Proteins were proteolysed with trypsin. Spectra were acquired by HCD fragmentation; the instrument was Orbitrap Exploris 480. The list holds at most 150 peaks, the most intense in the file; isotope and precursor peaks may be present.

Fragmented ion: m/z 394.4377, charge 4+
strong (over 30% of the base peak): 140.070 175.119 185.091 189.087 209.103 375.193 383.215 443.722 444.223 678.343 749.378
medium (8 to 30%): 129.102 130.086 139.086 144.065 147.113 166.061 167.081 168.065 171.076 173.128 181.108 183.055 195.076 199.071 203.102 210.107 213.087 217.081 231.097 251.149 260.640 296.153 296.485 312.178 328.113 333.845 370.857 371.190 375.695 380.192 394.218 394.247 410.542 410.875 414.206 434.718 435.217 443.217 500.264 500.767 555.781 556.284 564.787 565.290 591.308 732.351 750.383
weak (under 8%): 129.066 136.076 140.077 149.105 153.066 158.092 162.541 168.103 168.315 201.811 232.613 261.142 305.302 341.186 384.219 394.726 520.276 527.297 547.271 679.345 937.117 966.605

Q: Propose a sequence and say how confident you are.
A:
1. ETDTEIHASAHAHR | very strong, 99%

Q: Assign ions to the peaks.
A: 443.72 y8²⁺ | 749.38 y7 | 678.34 y6 | 444.22 y8²⁺ M+1 | 383.22 y3 | 175.12 y1 | 189.09 int TD-CO | 209.10 int HA | 375.19 y7²⁺ | 500.26 y9²⁺ | 203.10 a2 | 217.08 int TD | 213.09 b2-H2O | 296.15 y8³⁺ | 296.49 y8³⁺ M+1 | 199.07 int TD-H2O | 231.10 b2 | 333.85 y9³⁺ | 500.77 y9²⁺ M+1 | 410.54 y11³⁺ | 260.64 y4²⁺ | 312.18 y2 | 750.38 y7 M+1 | 328.11 b3-H2O | 380.19 int EIH | 591.31 y5 | 555.78 y10-H2O²⁺ | 375.70 y7²⁺ M+1 | 181.11 int HA-CO | 251.15 int IH | 410.88 y11³⁺ M+1 | 556.28 y10-H2O²⁺ M+1 | 434.72 y8-H2O²⁺ | 564.79 y10²⁺ | 732.35 y7-NH3 | 435.22 y8-H2O²⁺ M+1 | 565.29 y10²⁺ M+1 | 210.11 int HA M+1 | 261.14 y4²⁺ M+1 | 679.35 y6 M+1 | 520.28 y4 | 158.09 y1-NH3 | 384.22 y3 M+1

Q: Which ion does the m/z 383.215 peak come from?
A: What appears at m/z 383.215 is y3, namely the last 3 residues (AHR), charge 1+.

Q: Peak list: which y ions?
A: y1, y2, y3, y4, y5, y6, y7, y8, y9, y10 and y11.

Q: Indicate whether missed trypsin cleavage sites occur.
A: No missed cleavages.